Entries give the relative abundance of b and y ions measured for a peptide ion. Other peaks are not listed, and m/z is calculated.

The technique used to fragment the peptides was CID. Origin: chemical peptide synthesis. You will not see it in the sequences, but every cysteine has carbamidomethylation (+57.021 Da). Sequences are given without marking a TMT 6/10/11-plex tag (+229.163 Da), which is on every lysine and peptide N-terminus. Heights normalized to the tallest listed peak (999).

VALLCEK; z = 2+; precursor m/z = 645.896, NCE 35
329.239(360) (b1)
376.276(330) (y1)
400.276(470) (b2)
505.318(190) (y2)
513.360(579) (b3)
626.444(450) (b4)
665.349(599) (y3)
778.433(679) (y4)
786.474(140) (b5)
891.517(480) (y5)
915.517(280) (b6)
962.554(999) (y6)

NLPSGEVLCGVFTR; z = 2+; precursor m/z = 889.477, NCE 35
344.213(410) (b1)
423.235(30) (y3)
457.297(420) (b2)
522.303(10) (y4)
554.350(20) (b3)
579.325(60) (y5)
641.382(40) (b4)
661.332(10) (y12²⁺)
698.403(20) (b5)
717.874(50) (y13²⁺)
739.356(80) (y6)
827.446(160) (b6)
852.440(80) (y7)
926.514(100) (b7)
951.508(130) (y8)
1039.599(90) (b8)
1080.551(20) (y9)
1137.572(60) (y10)
1199.629(50) (b9)
1224.604(60) (y11)
1256.651(40) (b10)
1321.657(999) (y12)
1355.719(90) (b11)
1434.741(130) (y13)
1502.787(30) (b12)
1603.835(40) (b13)

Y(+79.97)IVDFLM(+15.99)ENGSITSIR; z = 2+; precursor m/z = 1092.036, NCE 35
473.200(50) (b1)
476.283(20) (y4)
586.284(20) (b2)
685.352(30) (b3)
733.420(50) (y7)
749.864(10) (y13²⁺)
800.379(170) (b4)
847.463(30) (y8)
947.448(30) (b5)
976.506(30) (y9)
1060.532(999) (b6)
1123.541(20) (y10)
1207.567(10) (b7)
1236.625(20) (y11)
1336.610(30) (b8)
1383.694(80) (y12)
1450.653(10) (b9)
1498.721(20) (y13)
1597.789(10) (y14)
1710.873(10) (y15)

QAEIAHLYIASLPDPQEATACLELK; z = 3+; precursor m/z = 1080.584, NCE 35
358.229(15) (b1)
376.276(132) (y1)
429.266(15) (b2)
440.248(500) (b6²⁺)
489.360(73) (y2)
496.790(455) (b7²⁺)
558.308(118) (b3)
578.322(823) (b8²⁺)
618.402(59) (y3)
634.864(720) (b9²⁺)
670.382(735) (b10²⁺)
671.393(206) (b4)
696.374(29) (y10²⁺)
713.898(176) (b11²⁺)
731.486(73) (y4)
742.430(441) (b5)
744.900(220) (y11²⁺)
770.440(59) (b12²⁺)
802.414(29) (y12²⁺)
818.967(29) (b13²⁺)
850.940(617) (y13²⁺)
876.480(279) (b14²⁺)
879.489(132) (b6)
891.517(162) (y5)
907.482(132) (y14²⁺)
925.006(29) (b15²⁺)
950.998(44) (y15²⁺)
962.554(176) (y6)
986.517(59) (y16²⁺)
989.036(59) (b16²⁺)
992.573(162) (b7)
1043.059(73) (y17²⁺)
1053.557(118) (b17²⁺)
1063.602(191) (y7)
1089.076(44) (b18²⁺)
1124.590(29) (y18²⁺)
1134.639(132) (y8)
1139.599(73) (b19²⁺)
1155.636(88) (b8)
1175.118(59) (b20²⁺)
1249.662(15) (y20²⁺)
1255.133(29) (b21²⁺)
1263.682(88) (y9)
1268.720(118) (b9)
1285.180(15) (y21²⁺)
1311.675(59) (b22²⁺)
1339.757(103) (b10)
1341.722(29) (y22²⁺)
1376.197(44) (b23²⁺)
1391.740(29) (y10)
1406.244(15) (y23²⁺)
1426.789(44) (b11)
1432.739(88) (b24²⁺)
1488.793(411) (y11)
1539.873(88) (b12)
1603.820(44) (y12)
1700.873(999) (y13)
1751.953(73) (b14)
1813.957(59) (y14)
1900.989(29) (y15)
1972.026(29) (y16)

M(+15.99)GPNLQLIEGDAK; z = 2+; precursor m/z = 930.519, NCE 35
376.276(125) (y1)
447.313(999) (y2)
619.361(250) (y4)
748.404(250) (y5)
861.488(250) (y6)
886.465(125) (b6)
974.572(125) (y7)
1112.634(125) (b8)
1241.676(125) (b9)
1413.724(624) (b11)
1483.832(250) (y12)
1484.762(125) (b12)

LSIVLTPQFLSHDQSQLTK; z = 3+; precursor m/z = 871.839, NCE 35
343.254(80) (b1)
376.276(200) (y1)
430.286(70) (b2)
477.323(310) (y2)
543.370(190) (b3)
590.407(240) (y3)
593.325(280) (y8²⁺)
636.841(230) (y9²⁺)
642.439(320) (b4)
693.383(60) (y10²⁺)
718.466(170) (y4)
755.523(410) (b5)
766.917(140) (y11²⁺)
783.466(70) (b12²⁺)
805.498(400) (y5)
840.980(729) (b13²⁺)
856.570(999) (b6)
879.473(190) (y13²⁺)
905.009(370) (b14²⁺)
929.997(170) (y14²⁺)
933.557(390) (y6)
948.525(180) (b15²⁺)
953.623(20) (b7)
986.539(160) (y15²⁺)
1012.554(150) (b16²⁺)
1036.073(100) (y16²⁺)
1048.584(589) (y7)
1069.096(290) (b17²⁺)
1081.682(150) (b8)
1092.615(80) (y17²⁺)
1119.620(140) (b18²⁺)
1136.131(280) (y18²⁺)
1185.642(250) (y8)
1228.750(370) (b9)
1272.675(340) (y9)
1341.834(200) (b10)
1385.759(70) (y10)
1428.866(160) (b11)
1532.827(20) (y11)
1757.938(40) (y13)

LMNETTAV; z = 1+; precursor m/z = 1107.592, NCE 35
343.254(60) (b1)
474.295(140) (b2)
588.338(170) (b3)
717.380(549) (b4)
818.428(500) (b5)
919.476(739) (b6)
990.513(999) (b7)

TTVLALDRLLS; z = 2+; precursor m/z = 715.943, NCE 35
331.218(60) (b1)
432.266(80) (b2)
488.319(360) (y4)
531.334(190) (b3)
550.837(340) (y10²⁺)
603.346(50) (y5)
606.879(260) (b9²⁺)
644.418(380) (b4)
663.421(999) (b10²⁺)
787.467(170) (y7)
828.539(120) (b6)
900.551(220) (y8)
943.566(460) (b7)
999.620(100) (y9)
1100.667(180) (y10)
1212.751(10) (b9)

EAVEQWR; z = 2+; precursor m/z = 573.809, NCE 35
175.119(120) (y1)
359.213(360) (b1)
361.198(80) (y2)
430.250(310) (b2)
489.257(739) (y3)
529.318(589) (b3)
618.299(140) (y4)
658.361(999) (b4)
717.368(170) (y5)
786.419(999) (b5)
788.405(539) (y6)
972.499(230) (b6)

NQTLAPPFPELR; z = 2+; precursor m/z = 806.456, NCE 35
288.203(140) (y2)
344.213(70) (b1)
472.272(100) (b2)
514.298(70) (y4)
573.319(190) (b3)
634.854(10) (y11²⁺)
661.367(20) (y5)
686.403(420) (b4)
757.441(999) (b5)
758.420(290) (y6)
854.493(40) (b6)
855.472(899) (y7)
926.509(270) (y8)
951.546(10) (b7)
1039.594(140) (y9)
1098.615(100) (b8)
1140.641(150) (y10)
1268.700(50) (y11)
1324.710(80) (b10)
1437.794(30) (b11)

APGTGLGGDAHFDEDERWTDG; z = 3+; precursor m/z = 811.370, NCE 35
301.207(129) (b1)
382.172(16) (y6²⁺)
455.282(32) (b3)
478.193(16) (y4)
556.329(64) (b4)
582.304(596) (b11²⁺)
613.351(193) (b5)
634.294(129) (y5)
635.255(48) (y10²⁺)
655.838(322) (b12²⁺)
703.784(354) (y11²⁺)
713.352(419) (b13²⁺)
726.435(209) (b6)
739.303(338) (y12²⁺)
763.337(709) (y6)
777.873(161) (b14²⁺)
783.456(81) (b7)
796.816(64) (y13²⁺)
825.327(16) (y14²⁺)
835.386(999) (b15²⁺)
840.478(48) (b8)
853.838(64) (y15²⁺)
878.364(129) (y7)
899.908(145) (b16²⁺)
910.380(32) (y16²⁺)
938.890(32) (y17²⁺)
955.505(789) (b9)
977.958(81) (b17²⁺)
989.414(81) (y18²⁺)
1007.406(209) (y8)
1026.542(660) (b10)
1066.451(322) (y20²⁺)
1070.998(16) (b18²⁺)
1121.522(16) (b19²⁺)
1122.433(435) (y9)
1163.601(16) (b11)
1269.502(516) (y10)
1406.561(64) (y11)
1477.598(32) (y12)

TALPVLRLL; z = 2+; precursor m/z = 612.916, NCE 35
245.186(35) (y2)
331.218(93) (b1)
355.750(35) (y6²⁺)
401.287(46) (y3)
402.255(221) (b2)
490.826(999) (b7²⁺)
514.371(70) (y4)
515.339(453) (b3)
547.368(407) (b8²⁺)
710.492(430) (y6)
711.460(430) (b5)
823.576(128) (y7)
824.544(151) (b6)
894.614(186) (y8)
980.645(23) (b7)

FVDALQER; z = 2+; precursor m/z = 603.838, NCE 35
175.119(30) (y1)
304.162(10) (y2)
377.239(130) (b1)
432.220(20) (y3)
476.307(80) (b2)
545.304(30) (y4)
591.334(839) (b3)
616.341(999) (y5)
662.371(230) (b4)
731.368(110) (y6)
775.455(240) (b5)
830.437(170) (y7)
903.514(150) (b6)
1032.556(180) (b7)